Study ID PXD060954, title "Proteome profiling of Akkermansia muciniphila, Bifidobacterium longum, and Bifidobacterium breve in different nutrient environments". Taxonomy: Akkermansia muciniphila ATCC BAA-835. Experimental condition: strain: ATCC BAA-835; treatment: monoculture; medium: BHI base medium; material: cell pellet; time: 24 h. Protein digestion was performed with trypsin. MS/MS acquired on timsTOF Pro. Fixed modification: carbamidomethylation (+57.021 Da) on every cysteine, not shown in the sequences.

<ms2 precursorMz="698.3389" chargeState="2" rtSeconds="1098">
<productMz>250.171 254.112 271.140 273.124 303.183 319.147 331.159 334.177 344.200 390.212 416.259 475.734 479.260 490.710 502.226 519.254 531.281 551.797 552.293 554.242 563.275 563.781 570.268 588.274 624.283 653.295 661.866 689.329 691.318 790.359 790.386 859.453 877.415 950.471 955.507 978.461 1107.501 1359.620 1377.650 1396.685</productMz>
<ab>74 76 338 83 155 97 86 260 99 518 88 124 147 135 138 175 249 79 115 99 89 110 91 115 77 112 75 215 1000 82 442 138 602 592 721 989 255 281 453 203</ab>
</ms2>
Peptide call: GNVFTSVCDIAGR 99%
Modified residues: only the fixed ones
Formula: C58H94N18O20S
Calculated monoisotopic mass: 1394.6612 Da
Error: +1.4 ppm
Intensity explained: 49%
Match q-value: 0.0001
Taxon: Akkermansia muciniphila
Precursor neutral mass: 1394.663 Da
Order not fixed by the main ion series: G1-V3, A11-R13
Peak annotations: 691.318 -> y6; 978.461 -> y9; 877.415 -> y8; 790.386 -> y7; 271.140 -> b3; 531.281 -> y5; 689.329 -> precursor-H2O++; 519.254 -> b5; 303.183 -> y3; 502.226 -> b5-NH3; 588.274 -> b6-H2O; 563.781 -> y10++ isotope; 563.275 -> y10++; 416.259 -> y4; 254.112 -> b3-NH3